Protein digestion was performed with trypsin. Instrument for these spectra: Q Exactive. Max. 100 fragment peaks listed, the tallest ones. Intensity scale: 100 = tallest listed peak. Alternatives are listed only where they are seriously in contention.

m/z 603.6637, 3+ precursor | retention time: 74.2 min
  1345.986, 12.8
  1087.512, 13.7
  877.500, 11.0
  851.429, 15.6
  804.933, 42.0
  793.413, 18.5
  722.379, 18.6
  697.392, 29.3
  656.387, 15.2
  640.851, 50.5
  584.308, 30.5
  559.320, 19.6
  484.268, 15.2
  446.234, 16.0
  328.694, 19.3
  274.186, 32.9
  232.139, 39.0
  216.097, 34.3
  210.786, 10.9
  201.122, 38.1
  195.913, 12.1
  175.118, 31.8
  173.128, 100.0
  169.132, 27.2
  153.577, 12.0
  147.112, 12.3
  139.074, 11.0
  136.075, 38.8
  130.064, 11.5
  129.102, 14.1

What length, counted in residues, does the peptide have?
It has 16 residues.

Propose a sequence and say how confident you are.
1. SISQLLAEVPDRPEVR (firm)

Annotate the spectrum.
a2: 173.128
y11++: 640.851
y14++: 804.933
b2: 201.122
internal-SQ: 216.097
y2: 274.186
y1: 175.118
y10++: 584.308
y12++: 697.392
y5++: 328.694
y7-NH3: 851.429
y8++: 484.268
y5: 656.387
Probable second peptide in the scan: TPDRAEQFAAYLVDGR (3+, m/z 603.63): y2 232.139, y4 446.234, y5 559.320, y6 722.379, y7 793.413, b10 1087.512